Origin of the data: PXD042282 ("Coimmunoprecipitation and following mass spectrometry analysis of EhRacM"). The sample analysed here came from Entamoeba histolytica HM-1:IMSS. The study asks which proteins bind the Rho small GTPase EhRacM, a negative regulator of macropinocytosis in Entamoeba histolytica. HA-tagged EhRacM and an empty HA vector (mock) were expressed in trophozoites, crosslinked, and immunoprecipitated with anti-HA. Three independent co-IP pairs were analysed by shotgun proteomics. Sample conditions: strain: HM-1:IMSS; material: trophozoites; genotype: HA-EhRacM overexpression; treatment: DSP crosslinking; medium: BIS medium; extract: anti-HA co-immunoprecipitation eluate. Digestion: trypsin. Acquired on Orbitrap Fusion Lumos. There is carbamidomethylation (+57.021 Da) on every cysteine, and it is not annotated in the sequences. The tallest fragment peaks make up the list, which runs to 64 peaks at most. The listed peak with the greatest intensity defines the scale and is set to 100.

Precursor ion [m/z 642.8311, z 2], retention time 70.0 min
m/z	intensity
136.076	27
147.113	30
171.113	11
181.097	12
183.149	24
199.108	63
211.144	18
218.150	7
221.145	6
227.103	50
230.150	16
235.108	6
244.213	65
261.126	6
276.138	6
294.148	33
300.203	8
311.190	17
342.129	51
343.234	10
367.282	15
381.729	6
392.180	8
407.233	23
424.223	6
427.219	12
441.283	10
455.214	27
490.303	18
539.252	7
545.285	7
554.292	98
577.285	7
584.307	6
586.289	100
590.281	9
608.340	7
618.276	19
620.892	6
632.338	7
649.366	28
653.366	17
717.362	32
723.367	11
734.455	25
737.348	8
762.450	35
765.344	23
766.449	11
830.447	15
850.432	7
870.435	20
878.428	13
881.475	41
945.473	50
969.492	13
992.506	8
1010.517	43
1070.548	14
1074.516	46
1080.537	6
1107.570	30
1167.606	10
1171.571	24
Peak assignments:
ion	m/z
y(1) +K	147.113
y(2) +M(ox)	294.148
y(3) +L	407.233
y(5) +YF	717.362
y(6) +L	830.447
y(7) +D	945.473
y(8) +E	1074.516
y(9) +P	1171.571
y(9)²⁺	586.289
b(2) +IP	211.144
b(4) +ED	455.214
b(7) +LYF	878.428
y(2)-CH4SO	230.150
y(2)-H2O	276.138
y(3)-CH4SO	343.234
y(4)-CH4SO	490.303
y(5)-CH4SO	653.366
y(6)-CH4SO	766.449
y(7)-CH4SO	881.475
y(8)-CH4SO	1010.517
y(9)-CH4SO	1107.570
y(9)-CH4SO²⁺	554.292
y(9)-H2O²⁺	577.285
a(2)	183.149
a(4)	427.219
a(7)	850.432
int. PE-CO	199.108
int. PE	227.103
int. LM(ox)	261.126
int. PED	342.129
int. DLY	392.180
int. LYF	424.223
int. DLYF	539.252
int. PEDLY	618.276
int. PEDLYF	765.344
Y immonium	136.076
Ranked matches: {"IPEDLYFLM(ox)K": 0.99}
Mods: oxidation on M9
Residues whose order the peaks leave open: Y6-F7